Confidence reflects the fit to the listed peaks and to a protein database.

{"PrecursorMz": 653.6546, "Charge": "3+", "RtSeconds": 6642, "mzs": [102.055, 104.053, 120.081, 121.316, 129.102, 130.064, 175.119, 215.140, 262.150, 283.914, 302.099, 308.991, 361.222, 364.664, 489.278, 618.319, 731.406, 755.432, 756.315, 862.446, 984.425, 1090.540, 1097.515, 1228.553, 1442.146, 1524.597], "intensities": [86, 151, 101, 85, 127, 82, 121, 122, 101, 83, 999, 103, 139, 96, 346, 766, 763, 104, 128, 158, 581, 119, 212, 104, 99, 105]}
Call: VMDHC[Carbamidomethyl]LIDLMLEQVSR, 99%
Mods: carbamidomethylation on C5
Chemical formula: C82H139N23O26S3
Calculated mass: 1957.9424 Da
Precursor error: -0.2 ppm
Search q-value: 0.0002
Explained peaks:
y5: 618.319
y6: 731.406
b8: 984.425
y4: 489.278
b9: 1097.515
y7: 862.446
imm(M): 104.053
y3: 361.222
b6: 756.315
y1: 175.119
y9: 1090.540
b10: 1228.553
y2: 262.150
imm(E): 102.055

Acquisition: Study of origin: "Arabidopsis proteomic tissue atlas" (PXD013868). The sample was sourced from Arabidopsis thaliana. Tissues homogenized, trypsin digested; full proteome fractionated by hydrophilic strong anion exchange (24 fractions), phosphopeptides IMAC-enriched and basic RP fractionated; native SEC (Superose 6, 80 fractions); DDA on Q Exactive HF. Sample details: strain: Columbia-0; genotype: wild type. Enzyme used for proteolysis: trypsin. Fragmentation by HCD; spectra measured on Q Exactive HF.